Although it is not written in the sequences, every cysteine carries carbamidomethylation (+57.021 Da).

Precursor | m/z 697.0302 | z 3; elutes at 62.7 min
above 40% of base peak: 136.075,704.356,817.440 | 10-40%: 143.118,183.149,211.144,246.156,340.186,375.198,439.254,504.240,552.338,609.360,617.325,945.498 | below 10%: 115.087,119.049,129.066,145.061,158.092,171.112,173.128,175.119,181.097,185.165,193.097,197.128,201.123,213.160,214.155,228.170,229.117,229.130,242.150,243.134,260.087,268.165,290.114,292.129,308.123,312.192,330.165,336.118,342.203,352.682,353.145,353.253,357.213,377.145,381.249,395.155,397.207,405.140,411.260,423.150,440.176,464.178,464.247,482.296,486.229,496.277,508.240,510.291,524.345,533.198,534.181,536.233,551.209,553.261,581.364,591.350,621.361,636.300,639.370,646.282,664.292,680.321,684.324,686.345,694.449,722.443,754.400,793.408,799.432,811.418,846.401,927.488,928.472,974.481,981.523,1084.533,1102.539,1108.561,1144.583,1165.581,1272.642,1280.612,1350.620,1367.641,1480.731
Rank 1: GLPLEVISN(deam)GYQISLEEAR
Confidence: 99%
Elemental formula: C92H149N23O32; Monoisotopic mass: 2088.0739 Da; Share of listed intensity explained: 85%; Measured neutral mass: 2088.069 Da; Order not shown by the fragments: G1-L2
Fragment ions:
mz,ion
136.075,immonium Y
143.118,a2
158.092,y1-NH3
171.112,b2
173.128,internal IS-CO
175.119,y1
183.149,internal LP-CO
185.165,internal VI-CO
201.123,internal IS
211.144,internal LP
213.160,internal VI
214.155,internal QI-CO
229.117,internal EV
229.130,y2-NH3
242.150,internal QI
243.134,internal LE
246.156,y2
260.087,internal SN(deam)G
268.165,b3
292.129,internal YQ
330.165,internal SLE
336.118,internal N(deam)GY
340.186,internal PLE
342.203,internal LEV
352.682,y6^2
353.253,a4
375.198,y3
381.249,b4
423.150,internal SN(deam)GY
439.254,internal PLEV
464.178,internal N(deam)GYQ
464.247,y8-H2O^2
482.296,a5
486.229,y4-H2O
504.240,y4
510.291,b5
552.338,internal PLEVI
581.364,a6
591.350,b6-H2O
609.360,b6
617.325,y5
639.370,internal PLEVIS
684.324,y12^2
686.345,y6-H2O
694.449,a7
704.356,y6
722.443,b7
799.432,y7-H2O
817.440,y7
846.401,y15-NH3^2
927.488,y8-H2O
928.472,y8-NH3
945.498,y8
981.523,b10
1108.561,y9
1144.583,b11
1165.581,y10
1272.642,b12
1280.612,y11
1350.620,y12-NH3
1367.641,y12
1480.731,y13

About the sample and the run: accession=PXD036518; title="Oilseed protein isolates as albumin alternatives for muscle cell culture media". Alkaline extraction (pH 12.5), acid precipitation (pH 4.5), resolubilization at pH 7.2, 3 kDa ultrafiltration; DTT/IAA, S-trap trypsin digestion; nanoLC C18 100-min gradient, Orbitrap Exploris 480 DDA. Experimental condition: organism: Brassica napus; material: rapeseed protein isolate; extract: alkaline extraction, acid precipitation, soluble at pH 7.2, ultrafiltration 3 kDa. Enzyme used for proteolysis: trypsin. Instrument: Orbitrap Exploris 480; fragmentation: HCD.